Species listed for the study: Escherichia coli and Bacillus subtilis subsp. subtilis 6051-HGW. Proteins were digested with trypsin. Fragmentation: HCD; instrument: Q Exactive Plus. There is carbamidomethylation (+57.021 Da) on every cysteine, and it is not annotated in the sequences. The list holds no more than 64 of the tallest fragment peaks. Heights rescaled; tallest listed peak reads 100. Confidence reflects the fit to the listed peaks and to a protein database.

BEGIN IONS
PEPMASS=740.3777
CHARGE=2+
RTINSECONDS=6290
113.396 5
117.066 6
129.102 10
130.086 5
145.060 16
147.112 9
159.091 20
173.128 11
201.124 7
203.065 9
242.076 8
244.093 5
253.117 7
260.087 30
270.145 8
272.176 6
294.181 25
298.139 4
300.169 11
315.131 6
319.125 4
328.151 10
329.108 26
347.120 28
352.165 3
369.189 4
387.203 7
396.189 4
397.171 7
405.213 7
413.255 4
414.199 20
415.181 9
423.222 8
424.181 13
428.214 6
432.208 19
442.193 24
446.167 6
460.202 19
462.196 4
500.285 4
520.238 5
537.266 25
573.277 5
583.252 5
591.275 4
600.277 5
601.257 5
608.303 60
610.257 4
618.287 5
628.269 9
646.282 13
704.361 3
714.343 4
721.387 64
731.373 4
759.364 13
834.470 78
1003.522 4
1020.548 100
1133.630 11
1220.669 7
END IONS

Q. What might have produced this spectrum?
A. SGDSLWLIANEFK
P(correct): 0.99

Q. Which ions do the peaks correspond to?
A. 147.11 (y1), 294.18 (y2), 423.22 (y3), 537.27 (y4), 608.30 (y5), 721.39 (y6), 834.47 (y7), 1020.55 (y8), 1133.63 (y9), 1220.67 (y10), 145.06 (b2), 260.09 (b3), 347.12 (b4), 460.20 (b5), 646.28 (b6), 759.36 (b7), 129.10 (y1-H2O), 130.09 (y1-NH3), 405.21 (y3-H2O), 520.24 (y4-NH3), 591.28 (y5-NH3), 704.36 (y6-NH3), 1003.52 (y8-NH3), 242.08 (b3-H2O), 329.11 (b4-H2O), 442.19 (b5-H2O), 628.27 (b6-H2O), 117.07 (a2), 319.13 (a4), 432.21 (a5), 618.29 (a6), 731.37 (p-H2O(2+)), 173.13 (internal SL-CO), 201.12 (internal SL), 203.07 (internal DS), 244.09 (internal NE), 272.18 (internal LW-CO), 300.17 (internal LW), 315.13 (internal ANE), 369.19 (internal SLW-H2O), 387.20 (internal SLW), 413.26 (internal LWL), 428.21 (internal IANE), 462.20 (internal ANEF), 500.29 (internal SLWL), 159.09 (immonium W)

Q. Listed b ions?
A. b2, b3, b4, b5, b6 and b7.

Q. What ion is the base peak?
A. The peak at m/z 1020.548 is assigned to y8, which represents the last 8 residues (WLIANEFK), charge 1+.

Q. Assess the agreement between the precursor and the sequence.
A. The error is +0.2 ppm, given a calculated m/z of 740.3775.

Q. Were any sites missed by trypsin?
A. No, none.